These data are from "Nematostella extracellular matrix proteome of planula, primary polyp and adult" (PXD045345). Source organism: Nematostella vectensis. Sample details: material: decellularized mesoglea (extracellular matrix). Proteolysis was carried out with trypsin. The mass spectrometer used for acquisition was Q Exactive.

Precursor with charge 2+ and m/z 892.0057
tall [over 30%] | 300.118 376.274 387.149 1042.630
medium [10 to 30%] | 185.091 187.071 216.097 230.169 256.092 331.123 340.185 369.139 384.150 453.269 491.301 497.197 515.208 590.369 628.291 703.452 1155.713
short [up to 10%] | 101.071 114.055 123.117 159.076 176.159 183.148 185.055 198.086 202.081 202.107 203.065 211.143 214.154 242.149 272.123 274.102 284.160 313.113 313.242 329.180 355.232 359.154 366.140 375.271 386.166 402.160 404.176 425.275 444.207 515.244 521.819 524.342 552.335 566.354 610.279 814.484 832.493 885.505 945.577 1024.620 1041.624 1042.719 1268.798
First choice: [Acetyl]-AADSQLLPLELVDK[TMT6plex] - confident
Elemental formula: C77[13C]4H136N17[15N]O26
Calculated monoisotopic mass: 1781.9978 Da
Mass error: -0.5 ppm
Bonds covered: 13 of 13
Protein: U6 snRNA-associated Sm-like protein LSm5 (LSM5, A7RHV2)
Species: Nematostella vectensis
Measured neutral mass: 1781.997 Da
Order taken from the database: none
What each peak is: 1042.630: y7 | 300.118: b3 | 376.274: y1 | 387.149: b4 | 491.301: y2 | 515.208: b5 | 628.291: b6 | 497.197: b5-H2O | 187.071: internal-AD | 230.169: cleaved tag | 703.452: y4 | 185.091: b2 | 1155.713: y8 | 590.369: y3 | 369.139: b4-H2O | 216.097: internal-SQ | 340.185: internal-PLE | 256.092: internal-ADS-H2O | 331.123: internal-DSQ | 453.269: internal-LPLE | 832.493: y5 | 114.055: b1 | 402.160: internal-ADSQ | 211.143: internal-LP | 313.113: internal-DSQ-H2O | 183.148: internal-LP-CO | 274.102: internal-ADS | 1268.798: y9 | 203.065: internal-DS | 359.154: a4 | 1024.620: y7-H2O | 329.180: internal-SQL | 945.577: y6 | 272.123: a3 | 242.149: internal-QL | 814.484: y5-H2O | 159.076: internal-AD-CO | 610.279: b6-H2O | 198.086: internal-SQ-H2O | 444.207: internal-DSQL | 101.071: immonium Q | 521.819: y7++ | 552.335: internal-PLELV | 214.154: internal-QL-CO | 185.055: internal-DS-H2O | 355.232: internal-QLL